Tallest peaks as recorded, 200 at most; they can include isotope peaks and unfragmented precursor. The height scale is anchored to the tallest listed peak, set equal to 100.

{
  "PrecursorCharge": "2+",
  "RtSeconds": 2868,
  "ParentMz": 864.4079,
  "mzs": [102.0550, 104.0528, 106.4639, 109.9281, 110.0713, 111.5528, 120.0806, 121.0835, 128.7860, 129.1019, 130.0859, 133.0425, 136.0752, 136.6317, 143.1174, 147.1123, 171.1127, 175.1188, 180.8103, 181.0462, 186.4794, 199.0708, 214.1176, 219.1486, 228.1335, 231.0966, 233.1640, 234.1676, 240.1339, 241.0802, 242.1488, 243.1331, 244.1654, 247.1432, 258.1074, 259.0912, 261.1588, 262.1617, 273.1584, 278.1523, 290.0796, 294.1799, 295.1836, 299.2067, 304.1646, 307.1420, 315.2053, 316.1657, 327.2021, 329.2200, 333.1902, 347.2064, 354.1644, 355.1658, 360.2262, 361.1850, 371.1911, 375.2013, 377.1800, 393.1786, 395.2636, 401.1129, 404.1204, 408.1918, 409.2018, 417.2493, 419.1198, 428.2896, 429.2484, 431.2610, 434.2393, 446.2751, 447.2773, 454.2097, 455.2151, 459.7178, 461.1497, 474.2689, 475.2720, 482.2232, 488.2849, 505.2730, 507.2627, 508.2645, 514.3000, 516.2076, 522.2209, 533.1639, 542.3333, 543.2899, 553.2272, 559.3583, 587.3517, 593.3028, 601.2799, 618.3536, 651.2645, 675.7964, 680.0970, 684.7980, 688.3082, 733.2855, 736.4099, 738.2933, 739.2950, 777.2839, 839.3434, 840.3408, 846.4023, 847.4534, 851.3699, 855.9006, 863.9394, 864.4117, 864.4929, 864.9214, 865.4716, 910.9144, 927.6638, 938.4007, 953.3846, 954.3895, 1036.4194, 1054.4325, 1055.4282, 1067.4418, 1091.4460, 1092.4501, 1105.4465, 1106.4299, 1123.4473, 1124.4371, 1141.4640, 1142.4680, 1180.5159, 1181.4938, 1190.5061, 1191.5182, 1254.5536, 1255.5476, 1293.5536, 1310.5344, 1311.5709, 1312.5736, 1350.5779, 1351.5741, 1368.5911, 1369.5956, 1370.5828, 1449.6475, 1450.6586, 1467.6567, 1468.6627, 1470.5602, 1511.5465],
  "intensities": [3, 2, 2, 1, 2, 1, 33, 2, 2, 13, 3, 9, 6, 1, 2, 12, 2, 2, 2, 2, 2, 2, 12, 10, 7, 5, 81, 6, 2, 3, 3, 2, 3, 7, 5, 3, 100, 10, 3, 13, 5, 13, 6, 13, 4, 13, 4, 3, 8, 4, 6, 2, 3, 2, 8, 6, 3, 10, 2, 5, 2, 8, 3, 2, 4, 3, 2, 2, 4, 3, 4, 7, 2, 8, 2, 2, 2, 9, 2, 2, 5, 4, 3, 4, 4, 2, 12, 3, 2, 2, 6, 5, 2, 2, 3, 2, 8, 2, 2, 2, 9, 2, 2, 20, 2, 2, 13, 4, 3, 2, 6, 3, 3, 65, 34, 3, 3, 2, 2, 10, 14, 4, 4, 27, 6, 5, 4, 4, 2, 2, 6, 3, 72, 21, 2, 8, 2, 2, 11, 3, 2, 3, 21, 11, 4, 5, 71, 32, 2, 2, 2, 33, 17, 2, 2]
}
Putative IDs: {"IFVGGLSTNTSEEDMK": "secure, 99%"}
Chemical formula: C73H118N18O28S
Calculated monoisotopic mass: 1726.8084 Da
Bonds covered: 14 of 15
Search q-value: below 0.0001
Observed mass: 1726.801 Da
Stretches of unproven order: I1-F2
Fragment assignments: y1 147.1123; y2 278.1523; y3 393.1786; y4 522.2209; y5 651.2645; y6 738.2933; y7 839.3434; y8 953.3846; y9 1054.4325; y10 1141.4640; y11 1254.5536; y12 1311.5709; y13 1368.5911; y13++ 684.7980; y14 1467.6567; b2 261.1588; b3 360.2262; b4 417.2493; b5 474.2689; b6 587.3517; y1-H2O 129.1019; y1-NH3 130.0859; y9-H2O 1036.4194; y10-H2O 1123.4473; y12-H2O 1293.5536; y13-H2O 1350.5779; y13-NH3 1351.5741; y13-H2O++ 675.7964; y14-H2O 1449.6475; a2 233.1640; a5 446.2751; a6 559.3583; prec-NH3++ 855.9006; prec++ 864.4117; int GL-CO 143.1174; int GL 171.1127; int VGG 214.1176; int FV-CO 219.1486; int GGL 228.1335; int EE-CO 231.0966; int EE-H2O 241.0802; int FV 247.1432; int EE 259.0912; int FVG 304.1646; int VGGL 327.2021; int FVGG 361.1850; int SEED 461.1497; imm(E) 102.0550; imm(M) 104.0528; imm(F) 120.0806; imm(F) isotope 121.0835; a2 isotope 234.1676; b2 isotope 262.1617; a5 isotope 447.2773; b5 isotope 475.2720; y6 isotope 739.2950; y7 isotope 840.3408; y8 isotope 954.3895; y9 isotope 1055.4282; y10 isotope 1142.4680; y11 isotope 1255.5476; y12 isotope 1312.5736; y13 isotope 1369.5956; y14-H2O isotope 1450.6586; y14 isotope 1468.6627

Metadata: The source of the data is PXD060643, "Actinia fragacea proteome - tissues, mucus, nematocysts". Origin (species): Actinia fragacea. Conditions of this sample: material: nematocysts; extract: SDT buffer protein extract, trypsin digest. The sample was digested using trypsin. Note that the instrument was Q Exactive HF.